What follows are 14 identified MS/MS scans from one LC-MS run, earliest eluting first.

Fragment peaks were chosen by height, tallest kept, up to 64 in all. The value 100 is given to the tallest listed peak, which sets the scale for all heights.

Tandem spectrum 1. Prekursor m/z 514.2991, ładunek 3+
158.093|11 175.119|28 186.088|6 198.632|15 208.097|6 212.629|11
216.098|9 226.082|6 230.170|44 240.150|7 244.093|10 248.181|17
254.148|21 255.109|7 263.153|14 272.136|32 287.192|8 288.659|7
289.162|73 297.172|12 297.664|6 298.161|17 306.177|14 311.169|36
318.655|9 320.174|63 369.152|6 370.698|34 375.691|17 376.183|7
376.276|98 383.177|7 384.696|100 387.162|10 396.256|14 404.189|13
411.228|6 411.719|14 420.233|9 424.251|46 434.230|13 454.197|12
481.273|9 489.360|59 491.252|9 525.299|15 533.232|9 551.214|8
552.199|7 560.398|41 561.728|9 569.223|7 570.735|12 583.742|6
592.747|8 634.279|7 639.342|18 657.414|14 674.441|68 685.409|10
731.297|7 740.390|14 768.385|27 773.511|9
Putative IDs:
  [TMT6plex]-GHTNEVNAIK[TMT6plex] | 0.99
Fragment ions: 158.093 -> int. NA-CO, 186.088 -> int. NA, 212.629 -> b2++, 216.098 -> int. TN, 226.082 -> int. NE-H2O, 230.170 -> tag ion, 244.093 -> int. NE, 254.148 -> b3-H2O++, 263.153 -> b3++, 287.192 -> b1+, 311.169 -> b4-H2O++, 320.174 -> b4++, 375.691 -> b5-H2O++, 376.183 -> b5-NH3++, 376.276 -> y1+, 384.696 -> b5++, 396.256 -> a2+, 424.251 -> b2+, 434.230 -> b6++, 489.360 -> y2+, 491.252 -> b7++, 525.299 -> b3+, 560.398 -> y3+, 639.342 -> b4+, 657.414 -> y4-NH3+, 674.441 -> y4+, 740.390 -> a5+, 768.385 -> b5+, 773.511 -> y5+

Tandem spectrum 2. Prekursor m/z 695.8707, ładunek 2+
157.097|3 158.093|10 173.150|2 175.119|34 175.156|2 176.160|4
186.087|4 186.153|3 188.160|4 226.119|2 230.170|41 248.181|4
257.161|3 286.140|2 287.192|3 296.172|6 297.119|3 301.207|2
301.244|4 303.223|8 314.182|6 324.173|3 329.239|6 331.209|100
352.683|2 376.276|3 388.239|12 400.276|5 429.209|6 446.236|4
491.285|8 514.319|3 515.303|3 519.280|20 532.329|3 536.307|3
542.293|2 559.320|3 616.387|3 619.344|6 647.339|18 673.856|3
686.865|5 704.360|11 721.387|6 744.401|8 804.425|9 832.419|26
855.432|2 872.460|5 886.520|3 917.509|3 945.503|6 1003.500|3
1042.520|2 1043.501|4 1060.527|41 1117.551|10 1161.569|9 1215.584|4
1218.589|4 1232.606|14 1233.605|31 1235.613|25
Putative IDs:
  [TMT6plex]-TGMQGQLDGVR | 0.99
Fragment ions: 157.097 -> int. GV, 158.093 -> y1-NH3+, 175.119 -> y1+, 186.087 -> int. QG, 230.170 -> tag ion, 257.161 -> y2-NH3+, 286.140 -> int. LDG, 303.223 -> a1+, 314.182 -> y3-NH3+, 331.209 -> y3+, 388.239 -> b2+, 429.209 -> y4-NH3+, 446.236 -> y4+, 491.285 -> a3+, 519.280 -> b3+, 542.293 -> y5-NH3+, 559.320 -> y5+, 619.344 -> a4+, 647.339 -> b4+, 686.865 -> prec-H2O++, 704.360 -> b5+, 744.401 -> y7+, 804.425 -> a6+, 832.419 -> b6+, 855.432 -> y8-NH3+, 872.460 -> y8+, 917.509 -> a7+, 945.503 -> b7+, 1003.500 -> y9+, 1042.520 -> b8-H2O+, 1043.501 -> b8-NH3+, 1060.527 -> b8+, 1117.551 -> b9+

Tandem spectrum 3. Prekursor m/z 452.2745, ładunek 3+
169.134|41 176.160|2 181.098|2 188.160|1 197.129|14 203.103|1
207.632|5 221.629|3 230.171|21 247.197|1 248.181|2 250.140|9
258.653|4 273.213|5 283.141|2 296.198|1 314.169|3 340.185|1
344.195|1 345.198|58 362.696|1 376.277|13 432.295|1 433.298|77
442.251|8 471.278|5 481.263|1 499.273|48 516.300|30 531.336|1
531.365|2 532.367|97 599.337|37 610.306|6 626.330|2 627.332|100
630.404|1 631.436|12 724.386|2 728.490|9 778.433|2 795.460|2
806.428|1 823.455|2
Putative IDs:
  [TMT6plex]-DPGQPVVGK[TMT6plex] | 0.99
Fragment ions: 169.134 -> int. PV-CO, 197.129 -> int. PV, 230.171 -> tag ion, 283.141 -> int. PGQ, 296.198 -> int. PVV, 345.198 -> b1+, 376.277 -> y1+, 433.298 -> y2+, 442.251 -> b2+, 471.278 -> a3+, 481.263 -> b3-H2O+, 499.273 -> b3+, 532.367 -> y3+, 599.337 -> a4+, 610.306 -> b4-NH3+, 627.332 -> b4+, 631.436 -> y4+, 724.386 -> b5+, 728.490 -> y5+, 795.460 -> a6+, 806.428 -> b6-NH3+, 823.455 -> b6+

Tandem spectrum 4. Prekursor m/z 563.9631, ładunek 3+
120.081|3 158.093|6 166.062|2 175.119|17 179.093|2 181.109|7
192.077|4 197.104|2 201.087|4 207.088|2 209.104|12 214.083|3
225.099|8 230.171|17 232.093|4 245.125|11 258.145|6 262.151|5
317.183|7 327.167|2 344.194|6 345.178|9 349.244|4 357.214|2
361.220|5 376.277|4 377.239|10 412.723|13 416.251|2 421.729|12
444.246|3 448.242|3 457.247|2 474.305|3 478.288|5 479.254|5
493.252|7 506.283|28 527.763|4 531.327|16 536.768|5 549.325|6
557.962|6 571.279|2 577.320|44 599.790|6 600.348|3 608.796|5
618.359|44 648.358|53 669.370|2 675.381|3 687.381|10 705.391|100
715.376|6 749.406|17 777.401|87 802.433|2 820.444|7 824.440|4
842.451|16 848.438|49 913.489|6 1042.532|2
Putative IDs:
  [TMT6plex]-FEAAEAHSSGLVSR | 0.99
Fragment ions: 120.081 -> imm. F, 158.093 -> y1-NH3+, 175.119 -> y1+, 181.109 -> int. AH-CO, 197.104 -> int. HS-CO, 201.087 -> int. EA, 207.088 -> int. HS-H2O, 209.104 -> int. AH, 214.083 -> int. SSG-H2O, 225.099 -> int. HS, 230.171 -> tag ion, 232.093 -> int. SSG, 245.125 -> y2-NH3+, 258.145 -> int. SGL, 262.151 -> y2+, 344.194 -> y3-NH3+, 345.178 -> int. SSGL, 349.244 -> a1+, 357.214 -> int. SGLV, 361.220 -> y3+, 377.239 -> b1+, 412.723 -> y8-H2O++, 421.729 -> y8++, 448.242 -> y9-H2O++, 457.247 -> y9++, 474.305 -> y4+, 478.288 -> a2+, 493.252 -> b7++, 506.283 -> b2+, 527.763 -> b8-H2O++, 531.327 -> y5+, 536.768 -> b8++, 549.325 -> a3+, 557.962 -> prec-H2O+++, 571.279 -> b9-H2O++, 577.320 -> b3+, 599.790 -> b10-H2O++, 600.348 -> y6-H2O+, 608.796 -> b10++, 618.359 -> y6+, 648.358 -> b4+, 687.381 -> y7-H2O+, 705.391 -> y7+, 749.406 -> a5+, 777.401 -> b5+, 820.444 -> a6+, 824.440 -> y8-H2O+, 842.451 -> y8+, 848.438 -> b6+, 913.489 -> y9+, 1042.532 -> y10+

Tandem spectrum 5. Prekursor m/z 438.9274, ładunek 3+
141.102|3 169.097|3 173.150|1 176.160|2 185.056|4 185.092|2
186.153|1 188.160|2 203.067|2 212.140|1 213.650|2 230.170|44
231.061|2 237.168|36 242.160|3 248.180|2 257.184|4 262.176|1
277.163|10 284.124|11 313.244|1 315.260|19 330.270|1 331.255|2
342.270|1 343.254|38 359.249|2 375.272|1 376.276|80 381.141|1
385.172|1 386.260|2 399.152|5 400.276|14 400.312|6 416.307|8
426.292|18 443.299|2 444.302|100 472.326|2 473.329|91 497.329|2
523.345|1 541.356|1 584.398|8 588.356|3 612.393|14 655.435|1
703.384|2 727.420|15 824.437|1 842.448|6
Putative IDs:
  [TMT6plex]-ITPADDPK[TMT6plex] | 0.99
Fragment ions: 141.102 -> int. PA-CO, 169.097 -> int. PA, 203.067 -> int. DD-CO, 230.170 -> tag ion, 231.061 -> int. DD, 237.168 -> y2++, 284.124 -> int. PAD, 315.260 -> a1+, 343.254 -> b1+, 359.249 -> y1-NH3+, 376.276 -> y1+, 385.172 -> int. TPAD, 399.152 -> int. PADD, 416.307 -> a2+, 426.292 -> b2-H2O+, 444.302 -> b2+, 473.329 -> y2+, 523.345 -> b3-H2O+, 541.356 -> b3+, 584.398 -> a4+, 588.356 -> y3+, 612.393 -> b4+, 703.384 -> y4+, 727.420 -> b5+, 824.437 -> b6-H2O+, 842.448 -> b6+

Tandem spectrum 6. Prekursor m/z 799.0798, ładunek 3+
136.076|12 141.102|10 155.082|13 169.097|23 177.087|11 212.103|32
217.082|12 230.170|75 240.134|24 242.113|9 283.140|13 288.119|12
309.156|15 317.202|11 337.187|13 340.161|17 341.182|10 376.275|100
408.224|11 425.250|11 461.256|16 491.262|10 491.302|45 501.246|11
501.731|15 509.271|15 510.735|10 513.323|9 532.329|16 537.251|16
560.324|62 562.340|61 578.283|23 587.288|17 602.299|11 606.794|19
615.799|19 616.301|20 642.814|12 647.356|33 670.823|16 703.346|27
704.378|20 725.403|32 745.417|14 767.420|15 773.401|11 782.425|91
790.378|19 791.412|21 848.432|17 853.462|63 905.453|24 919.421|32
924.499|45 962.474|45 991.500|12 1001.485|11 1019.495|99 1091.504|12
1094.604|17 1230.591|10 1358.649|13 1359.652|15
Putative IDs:
  [TMT6plex]-SSGVSGSGGGGPGGAGLAAGYADK[TMT6plex] | 0.99
Fragment ions: 136.076 -> imm. Y, 155.082 -> int. GP, 212.103 -> int. GGP, 230.170 -> tag ion, 283.140 -> int. PGGA, 317.202 -> b1+, 340.161 -> int. PGGAG, 376.275 -> y1+, 461.256 -> b3+, 491.302 -> y2+, 532.329 -> a4+, 560.324 -> b4+, 562.340 -> y3+, 647.356 -> b5+, 704.378 -> b6+, 725.403 -> y4+, 773.401 -> b7-H2O+, 782.425 -> y5+, 791.412 -> b7+, 848.432 -> b8+, 853.462 -> y6+, 905.453 -> b9+, 924.499 -> y7+, 962.474 -> b10+, 991.500 -> a11+, 1001.485 -> b11-H2O+, 1019.495 -> b11+, 1094.604 -> y9+, 1230.591 -> b14+, 1358.649 -> b16+, 1359.652 -> b16+ isotope

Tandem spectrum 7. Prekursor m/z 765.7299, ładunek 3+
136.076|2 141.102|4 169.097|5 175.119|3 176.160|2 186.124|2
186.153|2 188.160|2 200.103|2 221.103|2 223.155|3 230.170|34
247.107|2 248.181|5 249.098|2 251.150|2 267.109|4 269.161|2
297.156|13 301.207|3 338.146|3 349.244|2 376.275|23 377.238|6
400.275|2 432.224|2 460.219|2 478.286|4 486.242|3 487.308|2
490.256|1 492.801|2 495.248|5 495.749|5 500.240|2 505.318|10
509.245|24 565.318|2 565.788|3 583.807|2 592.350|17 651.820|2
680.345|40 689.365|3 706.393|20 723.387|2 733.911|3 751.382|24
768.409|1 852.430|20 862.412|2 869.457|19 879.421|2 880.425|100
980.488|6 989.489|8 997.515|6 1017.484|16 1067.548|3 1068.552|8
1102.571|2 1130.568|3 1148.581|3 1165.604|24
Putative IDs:
  [TMT6plex]-FTSDAEHLPAQYNSEK[TMT6plex] | 0.99
Fragment ions: 136.076 -> imm. Y, 141.102 -> int. PA-CO, 169.097 -> int. PA, 200.103 -> int. AQ, 223.155 -> int. HL-CO, 230.170 -> tag ion, 249.098 -> int. EH-H2O, 251.150 -> int. HL, 267.109 -> int. EH, 297.156 -> int. PAQ, 338.146 -> int. AEH, 349.244 -> a1+, 376.275 -> y1+, 377.238 -> b1+, 460.219 -> int. PAQY, 478.286 -> b2+, 487.308 -> y2-H2O+, 490.256 -> y6-H2O++, 500.240 -> b7-H2O++, 505.318 -> y2+, 509.245 -> b7++, 565.318 -> b3+, 565.788 -> b8++, 592.350 -> y3+, 680.345 -> b4+, 689.365 -> y4-NH3+, 706.393 -> y4+, 723.387 -> a5+, 751.382 -> b5+, 852.430 -> a6+, 862.412 -> b6-H2O+, 869.457 -> y5+, 880.425 -> b6+, 980.488 -> y6-NH3+, 989.489 -> a7+, 997.515 -> y6+, 1017.484 -> b7+, 1068.552 -> y7+, 1102.571 -> a8+, 1130.568 -> b8+, 1148.581 -> y8-NH3+, 1165.604 -> y8+

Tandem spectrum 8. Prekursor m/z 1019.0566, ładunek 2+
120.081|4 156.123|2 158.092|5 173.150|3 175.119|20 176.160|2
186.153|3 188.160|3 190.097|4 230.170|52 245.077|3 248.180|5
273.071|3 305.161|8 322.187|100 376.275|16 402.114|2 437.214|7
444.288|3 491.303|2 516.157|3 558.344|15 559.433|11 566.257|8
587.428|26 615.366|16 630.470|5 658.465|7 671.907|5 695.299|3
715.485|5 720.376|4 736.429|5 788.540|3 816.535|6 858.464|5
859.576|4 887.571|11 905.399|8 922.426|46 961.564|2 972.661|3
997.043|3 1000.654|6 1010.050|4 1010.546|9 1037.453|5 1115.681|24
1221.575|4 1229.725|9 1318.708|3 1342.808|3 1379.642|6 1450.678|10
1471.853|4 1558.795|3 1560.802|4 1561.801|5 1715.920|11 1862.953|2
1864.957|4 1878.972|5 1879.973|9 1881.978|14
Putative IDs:
  [TMT6plex]-K[TMT6plex]AGTAIDNIEEDFR | 0.99
Fragment ions: 120.081 -> imm. F, 158.092 -> y1-NH3+, 175.119 -> y1+, 230.170 -> tag ion, 245.077 -> int. ED, 305.161 -> y2-NH3+, 322.187 -> y2+, 437.214 -> y3+, 558.344 -> b7++, 559.433 -> a1+, 566.257 -> y4+, 587.428 -> b1+, 615.366 -> b8++, 630.470 -> a2+, 658.465 -> b2+, 671.907 -> b9++, 695.299 -> y5+, 715.485 -> b3+, 736.429 -> b10++, 788.540 -> a4+, 816.535 -> b4+, 858.464 -> b12++, 859.576 -> a5+, 887.571 -> b5+, 905.399 -> y7-NH3+, 922.426 -> y7+, 972.661 -> a6+, 1000.654 -> b6+, 1010.050 -> prec-H2O++, 1010.546 -> prec-NH3++, 1037.453 -> y8+, 1115.681 -> b7+, 1221.575 -> y10+, 1229.725 -> b8+, 1342.808 -> b9+, 1379.642 -> y12+, 1450.678 -> y13+, 1471.853 -> b10+, 1715.920 -> b12+

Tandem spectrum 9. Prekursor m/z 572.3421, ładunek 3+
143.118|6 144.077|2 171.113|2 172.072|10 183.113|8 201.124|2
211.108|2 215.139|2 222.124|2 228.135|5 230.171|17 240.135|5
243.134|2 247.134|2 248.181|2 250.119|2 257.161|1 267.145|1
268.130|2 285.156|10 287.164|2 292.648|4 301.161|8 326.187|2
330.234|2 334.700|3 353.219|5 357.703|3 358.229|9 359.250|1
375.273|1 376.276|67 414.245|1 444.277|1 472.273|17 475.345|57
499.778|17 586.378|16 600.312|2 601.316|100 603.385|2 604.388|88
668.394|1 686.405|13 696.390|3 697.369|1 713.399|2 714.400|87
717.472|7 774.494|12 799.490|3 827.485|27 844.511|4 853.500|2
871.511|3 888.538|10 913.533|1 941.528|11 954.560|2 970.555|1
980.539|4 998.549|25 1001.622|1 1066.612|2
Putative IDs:
  [TMT6plex]-QNEIINGIEVK[TMT6plex] | 0.99
Fragment ions: 143.118 -> int. GI-CO, 144.077 -> int. NG-CO, 171.113 -> int. GI, 172.072 -> int. NG, 215.139 -> int. EI-CO, 228.135 -> int. IN, 230.171 -> tag ion, 243.134 -> int. EI, 285.156 -> int. ING, 330.234 -> a1+, 358.229 -> b1+, 359.250 -> y1-NH3+, 376.276 -> y1+, 444.277 -> a2+, 472.273 -> b2+, 475.345 -> y2+, 586.378 -> y3-H2O+, 601.316 -> b3+, 604.388 -> y3+, 686.405 -> a4+, 696.390 -> b4-H2O+, 697.369 -> b4-NH3+, 714.400 -> b4+, 717.472 -> y4+, 774.494 -> y5+, 799.490 -> a5+, 827.485 -> b5+, 871.511 -> y6-NH3+, 888.538 -> y6+, 913.533 -> a6+, 941.528 -> b6+, 970.555 -> a7+, 980.539 -> b7-H2O+, 998.549 -> b7+, 1001.622 -> y7+

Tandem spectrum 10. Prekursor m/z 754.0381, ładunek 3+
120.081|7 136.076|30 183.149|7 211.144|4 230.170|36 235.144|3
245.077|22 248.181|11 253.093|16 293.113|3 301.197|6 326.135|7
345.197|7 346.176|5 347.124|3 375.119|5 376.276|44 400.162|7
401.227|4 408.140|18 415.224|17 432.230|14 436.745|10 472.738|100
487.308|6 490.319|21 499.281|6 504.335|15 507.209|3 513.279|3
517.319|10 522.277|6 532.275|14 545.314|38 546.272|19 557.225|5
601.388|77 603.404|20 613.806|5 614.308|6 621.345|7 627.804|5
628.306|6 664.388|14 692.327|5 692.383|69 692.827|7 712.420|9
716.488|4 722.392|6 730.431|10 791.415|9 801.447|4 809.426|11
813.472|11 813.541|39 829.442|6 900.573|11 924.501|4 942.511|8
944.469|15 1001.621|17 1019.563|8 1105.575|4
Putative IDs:
  [TMT6plex]-DSLFHDFYEM[Oxidation]EPQK[TMT6plex] | 0.99
Fragment ions: 120.081 -> imm. F, 136.076 -> imm. Y, 230.170 -> tag ion, 253.093 -> int. HD, 293.113 -> int. YE, 301.197 -> y3++, 345.197 -> b1+, 376.276 -> y1+, 400.162 -> int. FHD, 415.224 -> b5++, 432.230 -> b2+, 472.738 -> b6++, 487.308 -> y2-NH3+, 504.335 -> y2+, 517.319 -> a3+, 545.314 -> b3+, 546.272 -> b7++, 601.388 -> y3+, 627.804 -> b8++, 628.306 -> b8++ isotope, 664.388 -> a4+, 692.327 -> b9++, 692.383 -> b4+, 692.827 -> b9++ isotope, 712.420 -> y4-H2O+, 730.431 -> y4+, 801.447 -> a5+, 813.472 -> y5-CH4SO+, 829.442 -> b5+, 942.511 -> y6-CH4SO+, 944.469 -> b6+, 1105.575 -> y7-CH4SO+

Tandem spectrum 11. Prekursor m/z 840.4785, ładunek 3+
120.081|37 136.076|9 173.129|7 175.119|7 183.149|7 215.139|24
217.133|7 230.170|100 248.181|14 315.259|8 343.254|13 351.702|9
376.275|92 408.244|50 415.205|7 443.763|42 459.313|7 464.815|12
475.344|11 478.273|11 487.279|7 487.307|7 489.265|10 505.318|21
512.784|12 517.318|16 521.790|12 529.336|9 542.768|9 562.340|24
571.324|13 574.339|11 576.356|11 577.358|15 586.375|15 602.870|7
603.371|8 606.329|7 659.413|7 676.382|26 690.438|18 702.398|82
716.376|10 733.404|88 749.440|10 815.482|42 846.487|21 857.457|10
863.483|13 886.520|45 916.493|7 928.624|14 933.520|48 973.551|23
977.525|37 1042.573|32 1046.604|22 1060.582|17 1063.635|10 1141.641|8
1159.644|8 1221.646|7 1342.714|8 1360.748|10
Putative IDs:
  [TMT6plex]-SSIGQLASSVGGSLLSIGNGEK[TMT6plex] | 0.99
Fragment ions: 230.170 -> tag ion, 376.275 -> y1+, 487.307 -> y2-H2O+, 505.318 -> y2+, 517.318 -> b3+, 562.340 -> y3+, 574.339 -> b4+, 676.382 -> y4+, 702.398 -> b5+, 716.376 -> y5-NH3+, 733.404 -> y5+, 815.482 -> b6+, 846.487 -> y6+, 886.520 -> b7+, 916.493 -> y7-NH3+, 933.520 -> y7+, 973.551 -> b8+, 1042.573 -> b9-H2O+, 1046.604 -> y8+, 1060.582 -> b9+, 1141.641 -> b10-H2O+, 1159.644 -> b10+, 1342.714 -> b13-H2O+

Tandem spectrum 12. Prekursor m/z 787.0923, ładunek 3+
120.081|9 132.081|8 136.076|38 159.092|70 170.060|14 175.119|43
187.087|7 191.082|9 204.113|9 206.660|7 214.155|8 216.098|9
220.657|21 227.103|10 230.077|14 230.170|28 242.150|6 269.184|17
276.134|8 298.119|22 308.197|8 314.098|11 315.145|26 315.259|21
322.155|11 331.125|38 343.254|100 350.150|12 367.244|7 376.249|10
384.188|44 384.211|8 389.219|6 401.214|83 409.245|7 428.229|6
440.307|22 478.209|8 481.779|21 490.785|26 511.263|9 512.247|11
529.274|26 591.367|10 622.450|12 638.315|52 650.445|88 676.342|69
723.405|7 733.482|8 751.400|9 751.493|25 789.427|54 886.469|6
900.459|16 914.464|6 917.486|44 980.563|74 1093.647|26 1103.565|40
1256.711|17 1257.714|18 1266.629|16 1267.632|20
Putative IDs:
  [TMT6plex]-LPPLTNDLYWQIFQPER | 0.99
Fragment ions: 120.081 -> imm. F, 136.076 -> imm. Y, 159.092 -> imm. W, 175.119 -> y1+, 214.155 -> int. QI-CO, 216.098 -> int. TN, 227.103 -> int. PE, 230.077 -> int. ND, 230.170 -> tag ion, 242.150 -> int. QI, 276.134 -> int. FQ, 308.197 -> int. PPL, 315.145 -> int. WQ, 315.259 -> a1+, 322.155 -> int. YW-CO, 331.125 -> int. TND, 343.254 -> b1+, 350.150 -> int. YW, 384.188 -> y3-NH3+, 389.219 -> int. QIF, 401.214 -> y3+, 409.245 -> int. PPLT, 428.229 -> int. WQI, 440.307 -> b2+, 478.209 -> int. YWQ, 511.263 -> y4-H2O+, 512.247 -> y4-NH3+, 529.274 -> y4+, 622.450 -> a4+, 638.315 -> int. PPLTND, 650.445 -> b4+, 676.342 -> y5+, 733.482 -> b5-H2O+, 751.493 -> b5+, 789.427 -> y6+, 900.459 -> y7-NH3+, 917.486 -> y7+, 980.563 -> b7+, 1093.647 -> b8+, 1103.565 -> y8+, 1256.711 -> b9+, 1257.714 -> b9+ isotope, 1266.629 -> y9+, 1267.632 -> y9+ isotope

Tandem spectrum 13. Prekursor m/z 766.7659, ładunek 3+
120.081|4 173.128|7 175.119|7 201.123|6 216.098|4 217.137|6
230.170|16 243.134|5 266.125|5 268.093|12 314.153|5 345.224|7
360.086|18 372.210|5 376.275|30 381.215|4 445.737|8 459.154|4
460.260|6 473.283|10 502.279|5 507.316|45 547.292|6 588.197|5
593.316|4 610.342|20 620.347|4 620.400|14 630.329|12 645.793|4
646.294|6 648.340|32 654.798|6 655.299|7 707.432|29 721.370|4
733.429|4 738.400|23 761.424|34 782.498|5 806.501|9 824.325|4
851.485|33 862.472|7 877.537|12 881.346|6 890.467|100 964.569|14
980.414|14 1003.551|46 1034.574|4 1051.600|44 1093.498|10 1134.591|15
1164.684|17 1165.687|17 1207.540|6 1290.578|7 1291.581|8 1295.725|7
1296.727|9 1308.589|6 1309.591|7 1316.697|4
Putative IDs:
  [TMT6plex]-TESTLELMISILQHQGIR | 0.90
Fragment ions: 173.128 -> int. IS-CO, 175.119 -> y1+, 201.123 -> int. IS, 230.170 -> tag ion, 243.134 -> int. LE, 266.125 -> int. QH, 345.224 -> y3+, 460.260 -> b2+, 473.283 -> y4+, 547.292 -> b3+, 593.316 -> y5-NH3+, 610.342 -> y5+, 620.347 -> a4+, 630.329 -> b4-H2O+, 648.340 -> b4+, 721.370 -> y6-NH3+, 733.429 -> a5+, 738.400 -> y6+, 761.424 -> b5+, 851.485 -> y7+, 862.472 -> a6+, 890.467 -> b6+, 964.569 -> y8+, 1003.551 -> b7+, 1034.574 -> y9-NH3+, 1051.600 -> y9+, 1134.591 -> b8+, 1164.684 -> y10+, 1165.687 -> y10+ isotope, 1295.725 -> y11+, 1296.727 -> y11+ isotope, 1316.697 -> b10-H2O+

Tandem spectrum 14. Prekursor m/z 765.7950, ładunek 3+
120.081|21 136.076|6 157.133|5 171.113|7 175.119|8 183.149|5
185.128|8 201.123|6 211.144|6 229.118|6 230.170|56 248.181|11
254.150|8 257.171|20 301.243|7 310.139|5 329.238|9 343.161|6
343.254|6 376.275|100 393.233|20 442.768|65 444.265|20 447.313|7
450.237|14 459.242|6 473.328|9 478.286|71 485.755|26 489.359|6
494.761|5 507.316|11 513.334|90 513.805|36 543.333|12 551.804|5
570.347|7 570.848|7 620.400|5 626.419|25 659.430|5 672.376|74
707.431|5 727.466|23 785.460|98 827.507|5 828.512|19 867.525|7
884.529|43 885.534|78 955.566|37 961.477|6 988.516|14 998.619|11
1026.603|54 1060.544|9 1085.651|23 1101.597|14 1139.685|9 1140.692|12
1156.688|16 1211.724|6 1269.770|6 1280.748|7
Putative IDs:
  [TMT6plex]-VDVEIVAALASLGTTIHK[TMT6plex] | 0.99
Fragment ions: 157.133 -> int. AL-CO, 171.113 -> int. VA, 185.128 -> int. AL, 201.123 -> int. SL, 229.118 -> int. VE, 230.170 -> tag ion, 257.171 -> y2++, 301.243 -> a1+, 329.238 -> b1+, 376.275 -> y1+, 444.265 -> b2+, 513.334 -> y2+, 543.333 -> b3+, 626.419 -> y3+, 672.376 -> b4+, 727.466 -> y4+, 785.460 -> b5+, 828.512 -> y5+, 867.525 -> y6-H2O+, 884.529 -> b6+, 885.534 -> y6+, 955.566 -> b7+, 998.619 -> y7+, 1026.603 -> b8+, 1085.651 -> y8+, 1139.685 -> b9+, 1140.692 -> b9+ isotope, 1156.688 -> y9+, 1269.770 -> y10+

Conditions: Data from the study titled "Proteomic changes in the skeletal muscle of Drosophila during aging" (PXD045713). The biological material was derived from Drosophila melanogaster. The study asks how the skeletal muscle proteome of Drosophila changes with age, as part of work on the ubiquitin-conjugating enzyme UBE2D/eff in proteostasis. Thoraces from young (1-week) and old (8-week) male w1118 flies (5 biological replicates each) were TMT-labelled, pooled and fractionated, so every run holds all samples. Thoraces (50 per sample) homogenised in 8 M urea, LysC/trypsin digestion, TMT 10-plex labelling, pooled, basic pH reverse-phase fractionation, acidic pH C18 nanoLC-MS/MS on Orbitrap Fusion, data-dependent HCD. Sample conditions: run type: fraction series; strain: w1118; material: thorax (skeletal muscle), male; mixed conditions: age 1 week and 8 weeks; fraction: 13. Protein cleavage by trypsin. Fragmentation was carried out by HCD, with Orbitrap Fusion as the instrument.